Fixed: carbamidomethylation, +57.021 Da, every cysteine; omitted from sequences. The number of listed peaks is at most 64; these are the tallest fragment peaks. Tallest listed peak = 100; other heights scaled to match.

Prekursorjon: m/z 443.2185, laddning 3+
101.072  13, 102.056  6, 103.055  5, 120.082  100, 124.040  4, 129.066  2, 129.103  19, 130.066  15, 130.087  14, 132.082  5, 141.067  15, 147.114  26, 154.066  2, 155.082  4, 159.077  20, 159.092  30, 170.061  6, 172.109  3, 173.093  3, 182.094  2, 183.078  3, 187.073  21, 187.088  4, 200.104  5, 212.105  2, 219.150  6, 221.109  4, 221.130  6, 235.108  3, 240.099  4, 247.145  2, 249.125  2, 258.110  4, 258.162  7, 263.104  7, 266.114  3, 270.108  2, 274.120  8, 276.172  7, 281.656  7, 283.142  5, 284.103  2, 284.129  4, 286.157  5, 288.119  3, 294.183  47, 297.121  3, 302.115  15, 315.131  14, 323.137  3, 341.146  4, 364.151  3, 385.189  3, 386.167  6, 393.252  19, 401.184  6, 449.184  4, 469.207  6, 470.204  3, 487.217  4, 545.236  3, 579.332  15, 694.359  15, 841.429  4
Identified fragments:
mz,ion
147.114,y(1)
294.183,y(2)
393.252,y(3)
579.332,y(4)
694.359,y(5)
841.429,y(6)
187.073,b(2)
315.131,b(3)
386.167,b(4)
487.217,b(5)
129.103,y(1)-18
130.087,y(1)-17
276.172,y(2)-18
281.656,y(4)-17^2+
297.121,b(3)-18
469.207,b(5)-18
159.077,a(2)
155.082,AT-18 internal
172.109,QA-28 internal
173.093,AT internal
200.104,QA internal
219.150,VF-28 internal
221.130,TF-28 internal
235.108,FD-28 internal
240.099,EQ-18 internal
247.145,VF internal
249.125,TF internal
258.110,EQ internal
258.162,WV-28 internal
263.104,FD internal
274.120,DW-28 internal
286.157,WV internal
302.115,DW internal
364.151,TFD internal
401.184,DWV internal
449.184,FDW internal
101.072,immonium Q
102.056,immonium E
120.082,immonium F
159.092,immonium W
Proposed peptide: GEQATFDWVFK (confident)
Monoisotopic mass: 1326.6245 Da
Bonds covered: 9 of 10
Order not fixed by the main ion series: G1-E2

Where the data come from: The sample analysed here came from Homo sapiens. Protein digestion was performed with trypsin. Note that fragmentation was by HCD.